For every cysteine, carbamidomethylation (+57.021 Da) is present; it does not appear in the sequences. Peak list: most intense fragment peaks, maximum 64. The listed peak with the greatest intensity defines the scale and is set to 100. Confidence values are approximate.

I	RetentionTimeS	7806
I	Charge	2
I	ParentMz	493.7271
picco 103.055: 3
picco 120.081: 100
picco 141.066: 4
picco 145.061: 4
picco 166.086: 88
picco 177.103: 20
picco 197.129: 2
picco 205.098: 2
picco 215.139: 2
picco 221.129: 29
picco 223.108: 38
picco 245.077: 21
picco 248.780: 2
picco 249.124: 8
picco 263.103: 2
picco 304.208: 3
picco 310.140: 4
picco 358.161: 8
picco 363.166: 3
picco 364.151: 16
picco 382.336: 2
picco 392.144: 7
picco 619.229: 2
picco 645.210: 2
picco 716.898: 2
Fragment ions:
166.086,y1+
223.108,y2+
310.140,y3+
249.124,b2+
364.151,b3+
205.098,y2-H2O+
363.166,y4-H2O+
221.129,a2+
145.061,int(SG)
245.077,int(DE)
263.103,int(FD)
358.161,int(DEI)
392.144,int(FDE)
120.081,immonium F
Peptide call: TFDEIASGF
Conf.: very strong, 98%
Formula: C45H63N9O16
Theoretical neutral mass: 985.4393 Da
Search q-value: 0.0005
From protein: Solute carrier family 2, facilitated glucose transporter member 1 (SLC2A1, P11166)
Taxon: Homo sapiens
Order not shown by the fragments: T1-F2, E4-A6

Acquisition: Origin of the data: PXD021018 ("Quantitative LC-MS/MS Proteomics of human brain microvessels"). Sample: Homo sapiens. Brain microvessel protein solubilised with sodium deoxycholate, FASP digestion with Lys-C and trypsin, C18 desalting; 180 min reversed-phase gradient on UltiMate 3000 nanoLC coupled to Q Exactive HF, positive mode data-dependent acquisition. Recorded for this sample: material: brain microvessels; extract: tryptic peptides (FASP). Proteins were digested with trypsin. Peptides were fragmented with HCD and the spectra were recorded on Q Exactive HF.